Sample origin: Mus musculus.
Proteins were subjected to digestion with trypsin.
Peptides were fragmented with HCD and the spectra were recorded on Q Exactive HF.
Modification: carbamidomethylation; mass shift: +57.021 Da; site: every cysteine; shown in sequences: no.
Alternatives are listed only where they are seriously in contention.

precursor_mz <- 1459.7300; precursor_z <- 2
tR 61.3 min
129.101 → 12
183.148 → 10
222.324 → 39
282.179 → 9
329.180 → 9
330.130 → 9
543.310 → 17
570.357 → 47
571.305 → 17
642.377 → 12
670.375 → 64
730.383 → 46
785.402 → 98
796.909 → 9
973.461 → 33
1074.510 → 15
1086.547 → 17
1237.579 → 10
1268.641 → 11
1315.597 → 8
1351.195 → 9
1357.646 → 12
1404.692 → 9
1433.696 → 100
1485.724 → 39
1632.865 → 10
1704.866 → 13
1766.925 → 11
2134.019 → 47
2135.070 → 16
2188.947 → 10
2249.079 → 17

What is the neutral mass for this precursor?
2917.445 Da, found by subtracting 1.00728 from the m/z and multiplying the difference by 2.

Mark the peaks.
y6 = 570.357, y7 = 730.383, y10 = 1074.510, y11 = 1237.579, y13 = 1433.696, y20 = 2134.019, y21 = 2249.079, b3 = 329.180, b5 = 571.305, b6 = 670.375, b7 = 785.402, b9 = 973.461, b10 = 1086.547, b13 = 1357.646, b14 = 1485.724, y1-H2O = 129.101, a5 = 543.310, a6 = 642.377, internal PLA = 282.179, internal AEE = 330.130

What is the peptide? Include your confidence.
KAEEIVN(+0.98)GMIEAAKPVYTQDCPLAAAK (0.98)

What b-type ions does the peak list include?
b3, b5, b6, b7, b9, b10, b13 and b14.

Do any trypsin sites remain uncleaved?
1, on the C-terminal side of K1.

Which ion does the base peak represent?
Peak at m/z 1433.696, assigned y13: the last 13 residues (PVYTQDCPLAAAK), charge 1+.